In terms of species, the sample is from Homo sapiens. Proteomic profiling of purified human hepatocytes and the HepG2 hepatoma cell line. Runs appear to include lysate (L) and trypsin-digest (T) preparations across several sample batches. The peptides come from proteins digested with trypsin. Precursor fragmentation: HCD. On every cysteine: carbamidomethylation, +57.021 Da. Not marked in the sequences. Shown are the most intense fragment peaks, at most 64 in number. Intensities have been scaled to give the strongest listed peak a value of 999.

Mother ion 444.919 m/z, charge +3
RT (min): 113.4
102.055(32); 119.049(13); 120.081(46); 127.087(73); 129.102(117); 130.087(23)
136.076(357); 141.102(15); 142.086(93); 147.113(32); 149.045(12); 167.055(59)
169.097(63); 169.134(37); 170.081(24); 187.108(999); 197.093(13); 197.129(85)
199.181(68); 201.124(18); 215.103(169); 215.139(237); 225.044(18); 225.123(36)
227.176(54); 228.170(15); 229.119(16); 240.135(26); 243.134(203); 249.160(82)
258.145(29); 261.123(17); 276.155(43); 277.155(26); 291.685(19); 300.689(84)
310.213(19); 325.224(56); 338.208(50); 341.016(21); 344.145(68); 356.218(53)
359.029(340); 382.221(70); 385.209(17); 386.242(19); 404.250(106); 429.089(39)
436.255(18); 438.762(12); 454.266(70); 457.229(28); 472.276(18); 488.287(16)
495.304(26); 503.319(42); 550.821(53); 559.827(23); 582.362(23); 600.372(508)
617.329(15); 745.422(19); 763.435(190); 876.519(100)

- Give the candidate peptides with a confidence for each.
  DVELLYPVKEK (0.99)

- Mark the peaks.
  y1 147.113; y2 276.155; y3 404.250; y4 503.319; y5 600.372; y5++ 300.689; y6 763.435; y6++ 382.221; y7 876.519; y7++ 438.762; y8++ 495.304; y9++ 559.827; b2 215.103; b3 344.145; b4 457.229; y1-H2O 129.102; y1-NH3 130.087; y2-H2O 258.145; y3-H2O 386.242; y5-H2O 582.362; y5-H2O++ 291.685; y6-H2O 745.422; y9-H2O++ 550.821; b2-H2O 197.093; a2 187.108; internal-PV-CO 169.134; internal-PV 197.129; internal-LL-CO 199.181; internal-VE-CO 201.124; internal-EL-CO 215.139; internal-EL-H2O 225.123; internal-LL 227.176; internal-VK 228.170; internal-VE 229.119; internal-EL 243.134; internal-LY-CO 249.160; internal-YP 261.123; internal-LY 277.155; internal-PVK 325.224; internal-ELL-H2O 338.208; internal-ELL 356.218; internal-PVKE 454.266; internal-YPVK 488.287; imm(E) 102.055; imm(Y) 136.076

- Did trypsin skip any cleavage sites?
  Missed sites: 1, after K9.